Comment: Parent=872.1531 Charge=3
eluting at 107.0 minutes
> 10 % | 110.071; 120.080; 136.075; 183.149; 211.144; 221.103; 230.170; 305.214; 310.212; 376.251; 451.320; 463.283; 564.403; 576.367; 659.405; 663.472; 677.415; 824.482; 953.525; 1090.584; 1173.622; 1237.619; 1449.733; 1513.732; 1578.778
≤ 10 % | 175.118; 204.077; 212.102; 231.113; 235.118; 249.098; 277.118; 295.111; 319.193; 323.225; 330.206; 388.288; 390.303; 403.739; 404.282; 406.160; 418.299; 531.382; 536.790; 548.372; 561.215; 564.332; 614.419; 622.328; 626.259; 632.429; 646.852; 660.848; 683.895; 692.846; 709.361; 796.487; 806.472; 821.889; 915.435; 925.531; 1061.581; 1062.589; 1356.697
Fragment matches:
y1 +K[+304.2071]: 451.32
y2 +I: 564.40
y3 +V: 663.47
b1 +[+304.2071]-A: 376.25
b2 +S: 463.28
b3 +I: 576.37
b4 +T: 677.42
b5 +F: 824.48
b6 +E: 953.53
b7 +H: 1090.58
b8 +M[+15.9949]: 1237.62
b9++ +F: 692.85
b10 +E: 1513.73
b11++ +E: 821.89
b4-H2O: 659.41
b5-H2O: 806.47
b7-H2O++: 536.79
b8-CH4SO: 1173.62
b10-CH4SO: 1449.73
b11-CH4SO: 1578.78
a3: 548.37
a5: 796.49
a6: 925.53
a7: 1062.59
PI-CO internal: 183.15
PI internal: 211.14
FE internal: 277.12
M[+15.9949]F internal: 295.11
VPI internal: 310.21
FEE internal: 406.16
FEHM[+15.9949] internal: 561.22
imm H: 110.07
imm F: 120.08
cleaved tag: 305.21
Leading candidate: [+304.2071]-ASITFEHM[+15.9949]FEEVPIVIK[+304.2071]
Confidence: near certain, 99%
Mods: a TMTpro tag on the N-terminus, oxidation on M8 and a TMTpro tag on K17
Formula: C109[13C]14H194N22[15N]4O33S
Theoretical neutral mass: 2613.4373 Da
Error: +0.0 ppm
Backbone bonds with an ion: 14 of 16
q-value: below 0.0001
From protein: Eukaryotic translation initiation factor 3 subunit H (Eif3h, Q91WK2)
Organism: Mus musculus
Measured neutral mass: 2613.437 Da
Residues the ladder does not order: V12-I14

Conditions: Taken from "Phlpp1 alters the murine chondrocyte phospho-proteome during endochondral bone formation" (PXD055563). This one is from Mus musculus. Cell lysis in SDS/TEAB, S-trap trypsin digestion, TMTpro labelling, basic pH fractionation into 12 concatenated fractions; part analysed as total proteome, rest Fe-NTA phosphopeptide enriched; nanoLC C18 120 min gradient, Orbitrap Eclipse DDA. Conditions of this sample: material: chondrocytes; extract: total protein (unenriched); fraction: 06. Protein cleavage by trypsin.